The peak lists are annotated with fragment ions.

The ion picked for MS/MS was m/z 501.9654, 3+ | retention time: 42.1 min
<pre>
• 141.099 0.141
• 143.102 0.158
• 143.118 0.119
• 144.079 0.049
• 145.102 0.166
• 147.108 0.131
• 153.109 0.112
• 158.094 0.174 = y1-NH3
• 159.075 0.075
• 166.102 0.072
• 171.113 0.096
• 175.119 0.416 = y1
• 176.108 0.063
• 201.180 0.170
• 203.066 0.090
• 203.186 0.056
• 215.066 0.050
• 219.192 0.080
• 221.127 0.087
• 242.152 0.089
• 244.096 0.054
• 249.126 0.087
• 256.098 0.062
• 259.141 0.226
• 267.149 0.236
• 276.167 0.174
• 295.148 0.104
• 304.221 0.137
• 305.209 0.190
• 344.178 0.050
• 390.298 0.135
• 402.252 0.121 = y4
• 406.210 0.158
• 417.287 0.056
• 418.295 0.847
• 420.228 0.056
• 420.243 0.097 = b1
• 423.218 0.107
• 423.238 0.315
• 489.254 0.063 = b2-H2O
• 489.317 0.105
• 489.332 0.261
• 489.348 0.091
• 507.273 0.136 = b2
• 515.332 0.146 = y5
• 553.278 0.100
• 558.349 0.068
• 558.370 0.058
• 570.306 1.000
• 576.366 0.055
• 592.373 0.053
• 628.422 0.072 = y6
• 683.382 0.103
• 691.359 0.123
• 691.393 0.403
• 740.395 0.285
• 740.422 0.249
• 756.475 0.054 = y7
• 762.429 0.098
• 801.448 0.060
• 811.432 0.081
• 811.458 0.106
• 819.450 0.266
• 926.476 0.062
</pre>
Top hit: (itraq8)-DSLQQLLGAVR
Match confidence: probable
Calculated mass: 1502.8723 Da; Precursor mass error: +1.3 ppm; Measured neutral mass: 1502.874 Da; Order taken from the database: L3-Q4, G8-V10
Looks chimeric with: (itraq8)-LASDAGIFFTR, charge 3, m/z 501.28; its peaks: 276.167 [y2], 423.238 [y3], 489.332 [b2], 570.306 [y4], 576.366 [b3], 691.393 [b4], 762.429 [b5], 819.450 [b6], 926.476 [y8]

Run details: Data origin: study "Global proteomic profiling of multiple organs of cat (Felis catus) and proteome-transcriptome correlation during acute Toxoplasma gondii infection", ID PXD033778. Origin (species): Felis catus. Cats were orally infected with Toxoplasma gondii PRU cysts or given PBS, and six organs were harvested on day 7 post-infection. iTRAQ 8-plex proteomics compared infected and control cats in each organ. Sample details: time: 7 days post-infection. The protease used was trypsin. The peptides were measured on TripleTOF 5600.